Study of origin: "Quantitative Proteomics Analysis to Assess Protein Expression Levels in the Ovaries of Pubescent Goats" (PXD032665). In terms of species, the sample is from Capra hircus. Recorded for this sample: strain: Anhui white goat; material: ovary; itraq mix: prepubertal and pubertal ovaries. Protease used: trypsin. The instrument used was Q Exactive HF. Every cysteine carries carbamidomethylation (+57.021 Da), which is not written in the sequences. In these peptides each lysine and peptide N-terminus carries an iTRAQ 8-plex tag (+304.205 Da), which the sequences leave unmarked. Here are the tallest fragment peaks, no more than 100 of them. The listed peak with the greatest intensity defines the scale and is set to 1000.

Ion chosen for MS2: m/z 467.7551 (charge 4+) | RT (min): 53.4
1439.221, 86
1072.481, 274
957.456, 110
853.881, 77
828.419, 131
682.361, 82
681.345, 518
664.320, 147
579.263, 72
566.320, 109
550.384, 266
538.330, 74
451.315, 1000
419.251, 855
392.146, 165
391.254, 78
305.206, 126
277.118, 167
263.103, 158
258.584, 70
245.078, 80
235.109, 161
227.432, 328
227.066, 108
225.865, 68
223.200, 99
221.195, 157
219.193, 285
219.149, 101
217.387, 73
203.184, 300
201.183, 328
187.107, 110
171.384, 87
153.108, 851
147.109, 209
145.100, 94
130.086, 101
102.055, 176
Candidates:
#1 NFDFEDVFVK - very strong, 99%
PTMs: only the fixed ones
Elemental formula: C74[13C]14H130N18[15N]2O24
Backbone bonds with an ion: 8 of 9
Protein match: NADH dehydrogenase [ubiquinone] 1 alpha subcomplex subunit 9, mitochondrial (NDUFA9, A0A8C2QSR2)
Protein's organism: Capra hircus
Observed mass: 1866.991 Da
Peak annotations: y1+ = 451.315; y2+ = 550.384; b1+ = 419.251; b2+ = 566.320; b3+ = 681.345; b4+ = 828.419; b5+ = 957.456; b6+ = 1072.481; b3-NH3+ = 664.320; a1+ = 391.254; a2+ = 538.330; internal FD = 263.103; internal FE = 277.118; internal DFE = 392.146; Imm-E = 102.055